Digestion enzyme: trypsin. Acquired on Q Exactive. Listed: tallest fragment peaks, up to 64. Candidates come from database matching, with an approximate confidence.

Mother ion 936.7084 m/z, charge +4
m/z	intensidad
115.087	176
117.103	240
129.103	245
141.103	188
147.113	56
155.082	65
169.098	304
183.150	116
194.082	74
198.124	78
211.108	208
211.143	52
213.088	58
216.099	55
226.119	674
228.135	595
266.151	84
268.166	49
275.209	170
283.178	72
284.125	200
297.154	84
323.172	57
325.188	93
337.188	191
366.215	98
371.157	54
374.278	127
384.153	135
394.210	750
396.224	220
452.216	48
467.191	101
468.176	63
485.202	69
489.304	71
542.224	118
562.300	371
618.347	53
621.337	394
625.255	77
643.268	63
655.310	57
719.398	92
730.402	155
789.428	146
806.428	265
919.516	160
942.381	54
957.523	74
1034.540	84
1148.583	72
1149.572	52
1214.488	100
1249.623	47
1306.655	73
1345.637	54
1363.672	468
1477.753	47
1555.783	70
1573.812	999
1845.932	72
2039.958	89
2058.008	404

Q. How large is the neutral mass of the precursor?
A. 3742.804 Da, the result of (m/z minus 1.00728) times 4.

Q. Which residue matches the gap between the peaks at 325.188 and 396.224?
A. Gap of 71.036 observed, consistent with residue mass 71.037 for alanine (A).

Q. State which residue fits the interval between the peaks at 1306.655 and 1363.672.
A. Observed difference: 57.017. Matching residue: glycine (G). Residue mass: 57.021.

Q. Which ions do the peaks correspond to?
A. [(147.113, "y1"), (275.209, "y2"), (374.278, "y3"), (489.304, "y4"), (618.347, "y5"), (719.398, "y6"), (806.428, "y7"), (919.516, "y8"), (1034.540, "y9"), (1148.583, "y10"), (1249.623, "y11"), (1306.655, "y12"), (1363.672, "y13"), (1573.812, "y15"), (1845.932, "y18"), (2058.008, "y20"), (1345.637, "y27++"), (228.135, "b2"), (325.188, "b3"), (396.224, "b4"), (621.337, "b6"), (789.428, "b8"), (957.523, "b10"), (129.103, "y1-H2O"), (211.108, "b2-NH3"), (141.103, "int. PA-CO"), (155.082, "int. PG"), (169.098, "int. PA"), (183.150, "int. PL-CO"), (198.124, "int. QP-CO"), (211.143, "int. PL"), (213.088, "int. PD"), (216.099, "int. NT"), (226.119, "int. QP"), (266.151, "int. PAP"), (268.166, "int. PLG"), (284.125, "int. PGE"), (323.172, "int. PQP"), (337.188, "int. PAPA"), (371.157, "int. PGES"), (384.153, "int. PDGN"), (394.210, "int. QPAP"), (452.216, "int. PAPGE"), (485.202, "int. PDGNT"), (542.224, "int. PGESGN"), (562.300, "int. PAPQPA")]

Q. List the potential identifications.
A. VQPAPQPAPAPGESGNTSPDGNTPLGGTNDLSTEDVKK (near certain, 99%)

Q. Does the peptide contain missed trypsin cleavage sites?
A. Uncut after K37; total 1.

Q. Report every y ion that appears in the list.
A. y1, y2, y3, y4, y5, y6, y7, y8, y9, y10, y11, y12, y13, y15, y18, y20 and y27.

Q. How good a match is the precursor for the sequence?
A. With a calculated m/z of 936.7053, the error comes to +3.3 ppm.